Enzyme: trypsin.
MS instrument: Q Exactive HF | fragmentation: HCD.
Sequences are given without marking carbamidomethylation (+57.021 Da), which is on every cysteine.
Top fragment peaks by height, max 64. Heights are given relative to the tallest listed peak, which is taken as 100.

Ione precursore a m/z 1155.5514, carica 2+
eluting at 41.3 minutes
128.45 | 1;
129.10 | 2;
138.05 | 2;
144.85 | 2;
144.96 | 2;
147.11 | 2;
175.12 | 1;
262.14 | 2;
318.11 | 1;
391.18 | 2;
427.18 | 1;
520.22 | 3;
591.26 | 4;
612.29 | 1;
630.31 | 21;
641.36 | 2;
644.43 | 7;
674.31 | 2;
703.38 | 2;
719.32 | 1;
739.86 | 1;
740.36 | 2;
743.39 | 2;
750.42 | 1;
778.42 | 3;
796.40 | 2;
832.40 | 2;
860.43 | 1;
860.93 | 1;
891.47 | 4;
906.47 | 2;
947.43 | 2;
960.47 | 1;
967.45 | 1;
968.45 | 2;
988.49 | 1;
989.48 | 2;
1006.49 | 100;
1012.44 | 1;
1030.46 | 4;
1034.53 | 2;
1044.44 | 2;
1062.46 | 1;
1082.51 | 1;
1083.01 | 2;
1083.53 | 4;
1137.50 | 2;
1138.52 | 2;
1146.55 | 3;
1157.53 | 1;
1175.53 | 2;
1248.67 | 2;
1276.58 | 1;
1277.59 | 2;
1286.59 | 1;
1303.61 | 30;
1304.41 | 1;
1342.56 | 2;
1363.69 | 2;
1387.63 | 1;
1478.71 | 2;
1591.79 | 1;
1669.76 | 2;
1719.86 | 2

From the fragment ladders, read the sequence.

Taking the precursor at m/z 1155.5514 with its charge of 2+, we get a neutral mass of 2309.088 Da.

The y ions, taken from the C-terminus, build up from water plus a proton (19.018):
y1 147.11: +128.09 = K
y2 262.14: +115.03 = D
y3 391.18: +129.04 = E
y4 520.22: +129.04 = E
y5 591.26: +71.04 = A
y6 719.32: +128.06 = Q
y7 832.40: +113.08 = L/I
y8 947.43: +115.03 = D
y9 1062.46: +115.03 = D
y10 1175.53: +113.07 = L/I
y11 1276.58: +101.05 = T
y? 1669.76: +393.18 = an unread stretch
What remains between the final y ion and the whole peptide (MH+)? 640.34 = an unread stretch

b series (read from the N-terminus; start 1.007, a proton):
b? 641.36: +640.35 = an unread stretch
b? 778.42: +137.06 = H
b? 906.47: +128.05 = Q
b? 1034.53: +128.06 = Q
b? 1248.67: +214.14 = a gap that could be L/I + T
b? 1363.69: +115.02 = D
b? 1478.71: +115.02 = D
b? 1591.79: +113.08 = L/I
b? 1719.86: +128.07 = Q

These steps get as far as <640.35>HQQTLDDLQAEEDK, leaving the gaps open. Mass does not tell L from I, so L stands for either.

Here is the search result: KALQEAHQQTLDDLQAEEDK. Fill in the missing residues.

KALQEA weighs 640.354, for the gap of 640.35.
Peptide mass: 2309.114 Da (calculated).

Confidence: 0.90
Explained peaks:
y1-H2O 129.10
y1 147.11
y2 262.14
y3 391.18
y4 520.22
y5 591.26
b6 641.36
y6 719.32
b13^2 739.86
b13^2+i 740.36
a7 750.42
b7 778.42
b14^2 796.40
y7 832.40
b15^2 860.43
b15^2+i 860.93
b8 906.47
y8 947.43
b17^2 960.47
b9 1034.53
y9-H2O 1044.44
y9 1062.46
b19^2 1082.51
y19-NH3^2 1083.01
prec-H2O^2 1146.55
y10-H2O 1157.53
y10 1175.53
b11 1248.67
y11 1276.58
y11+i 1277.59
b12 1363.69
y12-NH3 1387.63
b13 1478.71
b14 1591.79
y14 1669.76
b15 1719.86